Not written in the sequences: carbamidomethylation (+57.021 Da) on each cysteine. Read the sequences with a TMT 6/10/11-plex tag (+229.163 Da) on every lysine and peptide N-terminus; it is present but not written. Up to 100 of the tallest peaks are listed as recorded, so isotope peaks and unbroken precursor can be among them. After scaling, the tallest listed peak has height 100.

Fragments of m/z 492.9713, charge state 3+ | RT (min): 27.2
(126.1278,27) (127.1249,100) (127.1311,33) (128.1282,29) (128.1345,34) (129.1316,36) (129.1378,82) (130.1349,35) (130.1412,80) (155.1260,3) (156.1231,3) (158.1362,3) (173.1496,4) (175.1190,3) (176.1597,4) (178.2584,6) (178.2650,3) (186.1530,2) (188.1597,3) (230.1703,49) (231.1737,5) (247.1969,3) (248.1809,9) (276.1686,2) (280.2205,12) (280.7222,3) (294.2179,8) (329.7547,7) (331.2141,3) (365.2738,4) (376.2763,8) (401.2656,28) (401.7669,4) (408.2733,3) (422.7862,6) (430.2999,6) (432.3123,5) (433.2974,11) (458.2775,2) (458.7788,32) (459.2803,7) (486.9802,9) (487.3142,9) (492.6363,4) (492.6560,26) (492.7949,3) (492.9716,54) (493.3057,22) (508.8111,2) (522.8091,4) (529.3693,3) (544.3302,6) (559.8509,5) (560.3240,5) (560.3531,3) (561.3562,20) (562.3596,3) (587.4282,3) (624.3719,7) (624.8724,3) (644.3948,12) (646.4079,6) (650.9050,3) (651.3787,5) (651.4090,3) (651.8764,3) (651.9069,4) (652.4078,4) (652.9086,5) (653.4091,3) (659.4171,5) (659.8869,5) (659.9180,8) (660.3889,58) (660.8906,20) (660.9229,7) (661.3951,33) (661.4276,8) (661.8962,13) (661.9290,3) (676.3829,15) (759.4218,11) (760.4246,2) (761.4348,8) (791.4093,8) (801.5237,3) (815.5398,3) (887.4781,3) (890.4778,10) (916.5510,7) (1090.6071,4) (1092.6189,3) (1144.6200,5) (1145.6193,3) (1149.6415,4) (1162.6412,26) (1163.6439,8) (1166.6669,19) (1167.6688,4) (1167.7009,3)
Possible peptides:
- KVDDQGK (confident, 99%)
PTMs: only the fixed ones
Calculated mass: 1475.8916 Da
Precursor mass error: +0.3 ppm
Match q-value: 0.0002
Protein match: Phosphoglycerate mutase (Bpgm, G3IE24)
Protein positions: 247-253
Species: Cricetulus griseus
Residues the ladder does not order: none
Annotated peaks:
  126.1278 reporter
  127.1249 reporter
  127.1311 reporter
  128.1282 reporter
  128.1345 reporter
  129.1316 reporter
  129.1378 reporter
  130.1349 reporter
  130.1412 reporter
  230.1703 tag ion
  231.1737 tag ion isotope
  294.2179 b1++
  376.2763 y1
  401.2656 b3++
  401.7669 b3++ isotope
  433.2974 y2
  458.7788 b4++
  459.2803 b4++ isotope
  492.9716 precursor+++
  493.3057 precursor+++ isotope
  522.8091 b5++
  544.3302 y3-NH3
  561.3562 y3
  562.3596 y3 isotope
  587.4282 b1
  676.3829 y4
  791.4093 y5
  801.5237 b3
  890.4778 y6
  916.5510 b4

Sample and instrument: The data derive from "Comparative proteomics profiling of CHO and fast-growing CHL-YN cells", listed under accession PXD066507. organism=Cricetulus griseus. Experimental condition: tmt channels: CHO-K1-IgG cells, CHL-YN-IgG cells, lung tissue (triplicates); fraction: 12. Proteolysis was carried out with trypsin. How were the spectra acquired? On Orbitrap Fusion Lumos, using HCD.